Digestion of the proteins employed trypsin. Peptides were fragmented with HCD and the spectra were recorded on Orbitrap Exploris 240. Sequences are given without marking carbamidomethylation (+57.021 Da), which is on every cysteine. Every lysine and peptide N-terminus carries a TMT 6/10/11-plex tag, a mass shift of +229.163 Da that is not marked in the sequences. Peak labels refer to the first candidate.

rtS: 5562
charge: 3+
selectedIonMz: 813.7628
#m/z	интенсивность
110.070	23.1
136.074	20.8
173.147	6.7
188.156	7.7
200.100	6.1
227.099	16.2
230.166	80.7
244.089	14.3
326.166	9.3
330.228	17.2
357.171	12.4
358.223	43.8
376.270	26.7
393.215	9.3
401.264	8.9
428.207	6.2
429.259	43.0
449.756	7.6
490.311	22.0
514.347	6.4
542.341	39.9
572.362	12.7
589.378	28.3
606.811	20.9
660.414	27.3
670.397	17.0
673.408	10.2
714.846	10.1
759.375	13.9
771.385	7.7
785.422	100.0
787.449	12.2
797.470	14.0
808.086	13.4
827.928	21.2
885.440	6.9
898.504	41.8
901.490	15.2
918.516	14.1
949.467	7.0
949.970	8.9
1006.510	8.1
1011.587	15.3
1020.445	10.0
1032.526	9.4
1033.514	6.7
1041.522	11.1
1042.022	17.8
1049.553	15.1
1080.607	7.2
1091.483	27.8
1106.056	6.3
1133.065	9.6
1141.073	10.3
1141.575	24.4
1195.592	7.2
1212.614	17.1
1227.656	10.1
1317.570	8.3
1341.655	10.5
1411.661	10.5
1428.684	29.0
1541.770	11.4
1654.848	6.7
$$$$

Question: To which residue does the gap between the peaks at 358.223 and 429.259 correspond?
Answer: The two peaks differ by 71.036; this matches alanine (A), residue mass 71.037.

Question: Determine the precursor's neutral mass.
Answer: Taking the proton mass 1.00728 off the m/z and then multiplying by 3 gives 2438.267 Da.

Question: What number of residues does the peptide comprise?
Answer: Residue count: 17.

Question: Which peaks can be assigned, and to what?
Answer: {"y1": 376.270, "y6": 918.516, "y7": 1049.553, "y8": 1212.614, "y8++": 606.811, "y9": 1341.655, "y10": 1428.684, "y10++": 714.846, "y11": 1541.770, "y11++": 771.385, "y12": 1654.848, "y12++": 827.928, "y13++": 885.440, "y14++": 949.467, "y16++": 1041.522, "b1": 358.223, "b2": 429.259, "b3": 542.341, "b4": 670.397, "b5": 785.422, "b6": 898.504, "b7": 1011.587, "b9": 1227.656, "y3-NH3": 572.362, "y4-NH3": 673.408, "y5-NH3": 787.449, "y6-NH3": 901.490, "y7-NH3": 1032.526, "y8-NH3": 1195.592, "y10-NH3": 1411.661, "b8-H2O": 1080.607, "a1": 330.228, "a2": 401.264, "a3": 514.347, "p-NH3+++": 808.086, "QD internal": 244.089, "LQD internal": 357.171, "ALQD internal": 428.207, "immonium Y": 136.074, "tag ion": 230.166, "y14++ isotope": 949.970, "y16++ isotope": 1042.022}

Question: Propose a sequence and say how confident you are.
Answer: QALQDLLSEYMNNTGRK
Conf.: 99%

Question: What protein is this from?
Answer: Catenin alpha-2 (Ctnna2, Q61301), residues 340 to 356.

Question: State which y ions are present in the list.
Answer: y1, y6, y7, y8, y9, y10, y11, y12, y13, y14 and y16.